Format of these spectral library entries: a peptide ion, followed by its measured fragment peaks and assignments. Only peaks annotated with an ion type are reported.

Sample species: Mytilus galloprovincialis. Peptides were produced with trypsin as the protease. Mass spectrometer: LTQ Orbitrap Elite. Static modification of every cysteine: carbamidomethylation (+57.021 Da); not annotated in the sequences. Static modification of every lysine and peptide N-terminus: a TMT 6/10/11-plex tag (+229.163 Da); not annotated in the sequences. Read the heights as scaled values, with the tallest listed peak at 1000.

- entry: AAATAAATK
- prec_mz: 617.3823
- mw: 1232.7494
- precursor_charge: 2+
230.171 1000 = cleaved tag;
273.213 179 = a1;
301.207 354 = b1;
372.244 314 = b2;
376.276 282 = y1;
415.288 129 = a3;
443.282 284 = b3;
477.324 295 = y2;
544.328 205 = b4;
548.362 209 = y3;
615.367 384 = b5;
619.397 254 = y4;
686.406 436 = b6;
690.436 235 = y5;
757.441 212 = b7;
791.482 304 = y6;
862.519 261 = y7;
933.561 225 = y8
END
Probability: 99%

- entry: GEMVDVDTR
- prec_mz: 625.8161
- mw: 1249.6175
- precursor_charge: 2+
102.055 37 = immonium E;
112.087 29 = immonium R-NH3;
175.119 219 = y1;
187.108 24 = int(VD-CO);
215.103 35 = int(VD);
217.082 25 = int(DT);
230.170 200 = cleaved tag;
258.158 29 = y2-H2O;
259.140 93 = y2-NH3;
276.167 1000 = y2;
287.192 43 = b1;
374.167 28 = y3-NH3;
388.240 33 = a2;
416.235 173 = b2;
490.261 115 = y4;
519.281 73 = a3;
547.275 271 = b3;
618.347 67 = a4;
646.344 108 = b4;
761.370 738 = b5;
832.438 38 = a6;
835.398 53 = y7;
860.435 50 = b6;
975.464 524 = b7
END
Probability: 99%

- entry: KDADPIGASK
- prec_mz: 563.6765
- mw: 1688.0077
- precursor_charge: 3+
230.170 1000 = cleaved tag;
268.166 37 = int(PIG);
344.213 54 = y5-NH3^2;
376.275 281 = y1;
463.307 240 = y2;
534.344 124 = y3;
591.366 831 = y4;
702.450 86 = b2;
704.450 162 = y5;
801.502 979 = y6;
888.519 362 = b4;
968.546 116 = b5-NH3
END
Probability: 99%